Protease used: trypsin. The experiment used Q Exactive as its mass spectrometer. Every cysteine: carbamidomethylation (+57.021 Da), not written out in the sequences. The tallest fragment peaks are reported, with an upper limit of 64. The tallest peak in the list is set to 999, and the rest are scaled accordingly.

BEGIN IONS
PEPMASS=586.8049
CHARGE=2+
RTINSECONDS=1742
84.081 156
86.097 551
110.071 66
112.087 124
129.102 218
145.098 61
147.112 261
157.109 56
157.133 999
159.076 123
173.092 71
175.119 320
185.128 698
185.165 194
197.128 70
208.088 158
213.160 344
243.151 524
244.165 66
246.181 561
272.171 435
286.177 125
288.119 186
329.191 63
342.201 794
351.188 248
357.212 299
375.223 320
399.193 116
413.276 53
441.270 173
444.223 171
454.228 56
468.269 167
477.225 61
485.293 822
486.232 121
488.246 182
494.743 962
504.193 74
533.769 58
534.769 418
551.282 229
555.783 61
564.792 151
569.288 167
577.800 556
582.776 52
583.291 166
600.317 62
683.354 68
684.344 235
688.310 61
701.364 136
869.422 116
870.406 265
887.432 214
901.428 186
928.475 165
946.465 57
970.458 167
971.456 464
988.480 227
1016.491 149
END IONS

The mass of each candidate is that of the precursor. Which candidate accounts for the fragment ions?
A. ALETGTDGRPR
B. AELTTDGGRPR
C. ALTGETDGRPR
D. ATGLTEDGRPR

Answer: C, ALTGETDGRPR. Matched b and y ion counts: 12 for A, 6 for B, 15 for C and 8 for D.

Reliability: confident, 99%
Annotation: y1 175.119, y2 272.171, y4 485.293, y5 600.317, y6 701.364, y6++ 351.188, y8 887.432, y8++ 444.223, y9 988.480, y9++ 494.743, y10++ 551.282, b2 185.128, b3 286.177, b7 688.310, b9 901.428, y1-H2O 157.109, y4-NH3 468.269, y5-NH3 583.291, y6-H2O 683.354, y6-NH3 684.344, y8-H2O 869.422, y8-NH3 870.406, y9-H2O 970.458, y9-NH3 971.456, y9-NH3++ 486.232, b5-H2O 454.228, a2 157.133, p-H2O++ 577.800, int TG 159.076, int TGE 288.119, imm. L/I 86.097, imm. R-NH3 112.087